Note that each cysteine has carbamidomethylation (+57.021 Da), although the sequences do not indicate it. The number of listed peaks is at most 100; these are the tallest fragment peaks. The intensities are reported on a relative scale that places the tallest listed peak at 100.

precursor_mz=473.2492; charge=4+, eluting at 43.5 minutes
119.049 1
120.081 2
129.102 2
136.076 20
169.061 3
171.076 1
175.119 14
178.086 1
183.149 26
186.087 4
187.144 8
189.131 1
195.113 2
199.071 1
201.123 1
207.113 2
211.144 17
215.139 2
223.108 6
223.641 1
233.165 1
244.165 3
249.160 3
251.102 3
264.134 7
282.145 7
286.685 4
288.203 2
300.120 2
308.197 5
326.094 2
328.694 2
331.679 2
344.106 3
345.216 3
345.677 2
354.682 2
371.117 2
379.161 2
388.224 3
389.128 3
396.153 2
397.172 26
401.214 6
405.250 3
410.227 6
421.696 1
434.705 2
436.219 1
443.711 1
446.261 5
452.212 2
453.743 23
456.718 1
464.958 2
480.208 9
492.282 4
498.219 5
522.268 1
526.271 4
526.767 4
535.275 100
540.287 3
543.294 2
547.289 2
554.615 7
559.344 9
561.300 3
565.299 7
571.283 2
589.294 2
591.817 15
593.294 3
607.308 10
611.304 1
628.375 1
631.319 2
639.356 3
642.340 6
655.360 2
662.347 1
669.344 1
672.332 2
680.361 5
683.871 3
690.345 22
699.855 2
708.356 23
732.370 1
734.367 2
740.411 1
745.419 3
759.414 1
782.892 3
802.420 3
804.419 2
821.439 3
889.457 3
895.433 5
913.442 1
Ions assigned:
| m/z | ion |
|---|---|
| 175.119 | y1 +R |
| 401.214 | y3 +PE |
| 328.694 | y5++ +VR |
| 410.227 | y6++ +Y |
| 453.743 | y7++ +S |
| 535.275 | y8++ +Y |
| 591.817 | y9++ +I |
| 642.340 | y10++ +T |
| 699.855 | y11++ +D |
| 211.144 | b2 +PL |
| 308.197 | b3 +P |
| 405.250 | b4 +P |
| 492.282 | b5 +S |
| 607.308 | b6 +D |
| 708.356 | b7 +T |
| 821.439 | b8 +I |
| 540.287 | y4-NH3 |
| 639.356 | y5-NH3 |
| 802.420 | y6-NH3 |
| 889.457 | y7-NH3 |
| 526.271 | y8-H2O++ |
| 526.767 | y8-NH3++ |
| 734.367 | y12-H2O++ |
| 782.892 | y13-H2O++ |
| 589.294 | b6-H2O |
| 690.345 | b7-H2O |
| 183.149 | a2 |
| 680.361 | a7 |
| 187.144 | int. TI-CO |
| 195.113 | int. PP |
| 215.139 | int. TI |
| 223.108 | int. YS-CO |
| 251.102 | int. YS |
| 264.134 | int. PPS-H2O |
| 282.145 | int. PPS |
| 300.120 | int. PSD |
| 397.172 | int. PPSD |
| 498.219 | int. PPSDT |
| 611.304 | int. PPSDTI |
| 136.076 | imm(Y) |
Candidate: PLPPSDTIYSYVRPER (almost certain)
Monoisotopic mass: 1888.9683 Da | From protein: Ribosome quality control complex subunit TCF25 (TCF25, Q9BQ70) | Observed mass: 1888.968 Da | Order not shown by the fragments: P1-L2, V12-R13, P14-E15

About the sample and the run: Sampled organism(s): Homo sapiens. Tandem mass spectra were obtained by HCD.